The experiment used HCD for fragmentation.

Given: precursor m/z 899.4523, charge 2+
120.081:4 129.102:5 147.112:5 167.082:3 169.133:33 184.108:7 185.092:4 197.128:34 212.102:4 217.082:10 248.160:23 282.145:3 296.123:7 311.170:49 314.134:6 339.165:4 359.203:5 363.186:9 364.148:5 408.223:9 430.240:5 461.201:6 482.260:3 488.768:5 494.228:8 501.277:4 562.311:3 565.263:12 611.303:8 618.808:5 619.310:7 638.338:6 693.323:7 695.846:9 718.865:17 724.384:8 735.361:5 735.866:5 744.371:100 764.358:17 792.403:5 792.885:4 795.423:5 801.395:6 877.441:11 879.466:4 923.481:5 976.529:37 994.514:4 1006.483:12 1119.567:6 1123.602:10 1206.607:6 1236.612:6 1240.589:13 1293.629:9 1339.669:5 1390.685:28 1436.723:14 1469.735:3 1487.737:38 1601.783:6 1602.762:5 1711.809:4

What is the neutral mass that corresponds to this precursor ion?
The expression (m/z − 1.00728) × 2 evaluates to 1796.890 Da.

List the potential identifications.
1. PVNPPSSLEIAQAMDTK (prob. 99%)

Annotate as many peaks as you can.
y1-H2O = 129.10 | y1 = 147.11 | internal PS-H2O = 167.08 | a2 = 169.13 | internal NP-CO = 184.11 | internal PS = 185.09 | b2 = 197.13 | internal NP = 212.10 | internal DT = 217.08 | y2 = 248.16 | internal PPS = 282.15 | b3 = 311.17 | y3 = 363.19 | b4 = 408.22 | internal PPSSL = 482.26 | y4 = 494.23 | y5 = 565.26 | internal PPSSLE = 611.30 | y6 = 693.32 | y13++ = 695.85 | y14-H2O++ = 735.36 | y14-NH3++ = 735.87 | y14++ = 744.37 | y7 = 764.36 | y15-NH3++ = 792.89 | y15++ = 801.40 | y8 = 877.44 | y9 = 1006.48 | y10 = 1119.57 | y11 = 1206.61 | y12 = 1293.63 | y13 = 1390.69 | y14-H2O = 1469.74 | y14 = 1487.74 | y15 = 1601.78

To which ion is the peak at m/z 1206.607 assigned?
m/z 1206.607 is assigned as y11, that is, the last 11 residues (SLEIAQAMDTK), charge 1+.

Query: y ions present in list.
y1, y2, y3, y4, y5, y6, y7, y8, y9, y10, y11, y12, y13, y14 and y15.